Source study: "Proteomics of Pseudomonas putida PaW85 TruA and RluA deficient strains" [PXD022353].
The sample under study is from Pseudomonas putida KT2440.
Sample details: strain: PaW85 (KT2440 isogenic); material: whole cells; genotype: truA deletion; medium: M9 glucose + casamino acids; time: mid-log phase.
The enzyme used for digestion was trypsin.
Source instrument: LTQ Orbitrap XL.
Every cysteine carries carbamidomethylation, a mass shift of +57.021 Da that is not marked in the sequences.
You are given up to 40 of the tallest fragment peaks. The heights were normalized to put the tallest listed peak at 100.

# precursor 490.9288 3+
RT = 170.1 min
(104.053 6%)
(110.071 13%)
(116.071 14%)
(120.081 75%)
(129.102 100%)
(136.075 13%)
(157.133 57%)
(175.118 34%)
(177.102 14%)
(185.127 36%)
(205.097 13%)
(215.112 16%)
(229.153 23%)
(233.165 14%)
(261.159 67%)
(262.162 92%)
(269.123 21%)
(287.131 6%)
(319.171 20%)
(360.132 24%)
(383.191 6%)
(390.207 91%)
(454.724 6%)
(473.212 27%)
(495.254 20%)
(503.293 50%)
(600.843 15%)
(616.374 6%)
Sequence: ACQLPGVELLASGR (99%)
Modifications: only the fixed ones
Chemical formula: C62H107N19O20S
Calculated mass: 1469.7660 Da
Error: -1.0 ppm
Share of listed intensity explained: 31%
Cleavages seen: 7 of 13
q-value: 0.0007
Neutral mass: 1469.765 Da
Order not shown by the fragments: A1-Q3, P5-E8, S12-G13
Marked peaks: 175.118: y1, 215.112: y2-17, 319.171: y3, 360.132: b3, 383.191: internal-PGVE, 390.207: y4, 473.212: b4, 503.293: y5, 616.374: y6